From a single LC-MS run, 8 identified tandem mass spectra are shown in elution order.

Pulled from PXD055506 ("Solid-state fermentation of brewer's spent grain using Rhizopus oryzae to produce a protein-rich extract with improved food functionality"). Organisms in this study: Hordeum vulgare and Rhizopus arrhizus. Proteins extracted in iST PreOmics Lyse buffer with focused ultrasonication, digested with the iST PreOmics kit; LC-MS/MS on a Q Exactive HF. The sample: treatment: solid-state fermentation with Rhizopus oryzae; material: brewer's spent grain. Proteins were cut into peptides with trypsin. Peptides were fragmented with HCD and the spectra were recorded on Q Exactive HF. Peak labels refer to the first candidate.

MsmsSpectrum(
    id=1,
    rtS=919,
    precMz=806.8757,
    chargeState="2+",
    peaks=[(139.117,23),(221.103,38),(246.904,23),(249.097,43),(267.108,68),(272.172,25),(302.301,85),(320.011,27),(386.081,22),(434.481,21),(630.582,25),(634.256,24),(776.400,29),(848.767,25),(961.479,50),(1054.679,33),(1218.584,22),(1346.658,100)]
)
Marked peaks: 272.172 (y2 +PR) | 776.400 (y8) | 961.479 (y10 +GQ) | 1218.584 (y12 +QE) | 1346.658 (y14 +GA) | 267.108 (b2 +EH) | 249.097 (b2-H2O) | 634.256 (b6-H2O)
Best candidate: EHGAQEGQAGTGAFPR 90%
Formula: C67H101N23O24; Intensity explained: 53%; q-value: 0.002; Precursor neutral mass: 1611.737 Da

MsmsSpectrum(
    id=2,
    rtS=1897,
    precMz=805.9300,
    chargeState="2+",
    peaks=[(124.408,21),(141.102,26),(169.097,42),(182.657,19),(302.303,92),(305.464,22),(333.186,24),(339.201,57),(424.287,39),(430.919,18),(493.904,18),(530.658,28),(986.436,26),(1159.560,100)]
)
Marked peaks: 333.186 (y3 +GTR) | 1159.560 (y12) | 169.097 (b2 +PA) | 339.201 (b4 +LG) | 141.102 (a2)
Best candidate: PALGLPANVSATADGTR 90%
Formula: C68H115N21O24; Intensity explained: 47%; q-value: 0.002; Precursor neutral mass: 1609.845 Da

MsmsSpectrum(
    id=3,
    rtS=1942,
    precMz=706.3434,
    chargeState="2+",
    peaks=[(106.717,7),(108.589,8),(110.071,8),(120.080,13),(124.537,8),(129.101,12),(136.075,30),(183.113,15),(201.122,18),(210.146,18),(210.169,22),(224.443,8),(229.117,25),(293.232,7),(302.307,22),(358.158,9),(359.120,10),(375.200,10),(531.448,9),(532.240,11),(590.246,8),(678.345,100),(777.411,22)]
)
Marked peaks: 678.345 (y6) | 777.411 (y7 +V) | 229.117 (b2 +LD) | 358.158 (b3 +E) | 129.101 (y1-H2O) | 201.122 (a2) | 359.120 (int(DEN)) | 532.240 (int(PTGFE)) | 120.080 (imm F) | 136.075 (imm Y)
Best candidate: LDENYVPTGFEK 90%
Formula: C64H94N14O22; Intensity explained: 62%; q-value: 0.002; Precursor neutral mass: 1410.672 Da

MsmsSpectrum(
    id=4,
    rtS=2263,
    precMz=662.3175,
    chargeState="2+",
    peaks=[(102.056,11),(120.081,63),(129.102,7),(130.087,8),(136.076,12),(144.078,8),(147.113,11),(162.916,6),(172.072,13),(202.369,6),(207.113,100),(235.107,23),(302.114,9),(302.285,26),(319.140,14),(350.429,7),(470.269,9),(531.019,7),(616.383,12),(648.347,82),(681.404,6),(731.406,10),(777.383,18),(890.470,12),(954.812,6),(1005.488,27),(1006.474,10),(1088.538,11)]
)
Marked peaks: 648.347 (y6) | 777.383 (y7 +E) | 890.470 (y8 +L) | 1005.488 (y9 +D) | 172.072 (b2 +NG) | 319.140 (b3 +F) | 302.114 (b3-NH3) | 144.078 (a2) | 102.056 (imm E) | 120.081 (imm F)
Best candidate: NGFDLEPGTFAR 90%
Formula: C59H86N16O19; Intensity explained: 48%; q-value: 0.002; Precursor neutral mass: 1322.620 Da

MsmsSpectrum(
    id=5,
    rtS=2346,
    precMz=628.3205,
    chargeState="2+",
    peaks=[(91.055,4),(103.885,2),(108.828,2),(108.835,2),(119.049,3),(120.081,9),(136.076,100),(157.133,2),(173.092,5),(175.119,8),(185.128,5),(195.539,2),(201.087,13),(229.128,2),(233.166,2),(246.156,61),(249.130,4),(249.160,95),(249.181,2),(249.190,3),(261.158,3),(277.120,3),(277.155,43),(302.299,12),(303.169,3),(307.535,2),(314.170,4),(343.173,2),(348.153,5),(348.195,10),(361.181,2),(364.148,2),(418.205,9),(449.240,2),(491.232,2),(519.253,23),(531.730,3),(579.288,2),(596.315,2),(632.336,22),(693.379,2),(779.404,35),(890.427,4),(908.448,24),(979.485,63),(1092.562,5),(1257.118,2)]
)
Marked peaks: 175.119 (y1 +R) | 246.156 (y2 +A) | 361.181 (y3 +D) | 418.205 (y4 +G) | 519.253 (y5 +T) | 632.336 (y6 +L) | 779.404 (y7 +F) | 908.448 (y8 +E) | 979.485 (y9 +A) | 1092.562 (y10 +L) | 277.155 (b2 +YL) | 348.195 (b3 +A) | 229.128 (y2-NH3) | 343.173 (y3-H2O) | 249.160 (a2) | 157.133 (int(LA-CO)) | 173.092 (int(AE-CO)) | 185.128 (int(LA)) | 201.087 (int(AE)) | 233.166 (int(FL-CO)) | 261.158 (int(FL)) | 277.120 (int(EF)) | 314.170 (int(LAE)) | 348.153 (int(AEF)) | 120.081 (imm F) | 136.076 (imm Y)
Best candidate: YLAEFLTGDAR 99%
Formula: C57H86N14O18; Intensity explained: 90%; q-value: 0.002; Precursor neutral mass: 1254.626 Da

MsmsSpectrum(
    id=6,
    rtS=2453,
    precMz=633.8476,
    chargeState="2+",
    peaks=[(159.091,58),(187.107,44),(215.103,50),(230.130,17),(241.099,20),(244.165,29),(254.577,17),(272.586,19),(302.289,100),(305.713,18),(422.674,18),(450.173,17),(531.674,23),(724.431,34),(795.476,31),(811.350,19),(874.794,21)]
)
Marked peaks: 244.165 (y2 +PK) | 724.431 (y7) | 795.476 (y8 +A) | 215.103 (b2 +DV) | 187.107 (a2) | 159.091 (imm W)
Best candidate: DVAWAPNVGLPK 90%
Formula: C59H91N15O16; Intensity explained: 46%; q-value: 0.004; Precursor neutral mass: 1265.681 Da

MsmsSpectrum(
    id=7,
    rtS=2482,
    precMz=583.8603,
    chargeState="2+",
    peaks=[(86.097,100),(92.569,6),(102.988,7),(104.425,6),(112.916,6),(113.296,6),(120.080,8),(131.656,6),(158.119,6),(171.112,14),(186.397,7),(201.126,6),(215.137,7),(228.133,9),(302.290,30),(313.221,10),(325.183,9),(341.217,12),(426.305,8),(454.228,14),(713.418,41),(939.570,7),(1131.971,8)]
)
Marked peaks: 713.418 (y6) | 171.112 (b2 +LG) | 341.217 (b4 +LG) | 313.221 (a4) | 228.133 (int(LN)) | 454.228 (int(PLNE)) | 86.097 (imm L/I)
Best candidate: LGLGIPLNEIK 90%
Formula: C54H95N13O15; Intensity explained: 60%; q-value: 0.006; Precursor neutral mass: 1165.706 Da

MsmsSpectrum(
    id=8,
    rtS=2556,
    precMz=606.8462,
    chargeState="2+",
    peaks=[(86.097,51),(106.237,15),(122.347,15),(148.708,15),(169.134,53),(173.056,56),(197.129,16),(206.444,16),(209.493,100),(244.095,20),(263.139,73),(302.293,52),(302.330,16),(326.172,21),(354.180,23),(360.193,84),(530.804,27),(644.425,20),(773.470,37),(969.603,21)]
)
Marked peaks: 644.425 (y6) | 773.470 (y7 +E) | 969.603 (y9 +PV) | 173.056 (b2 +DG) | 244.095 (b3 +A) | 326.172 (int(PVE)) | 86.097 (imm L/I)
Best candidate: DGAPVEITGLLK 90%
Formula: C54H93N13O18; Intensity explained: 31%; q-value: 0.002; Precursor neutral mass: 1211.678 Da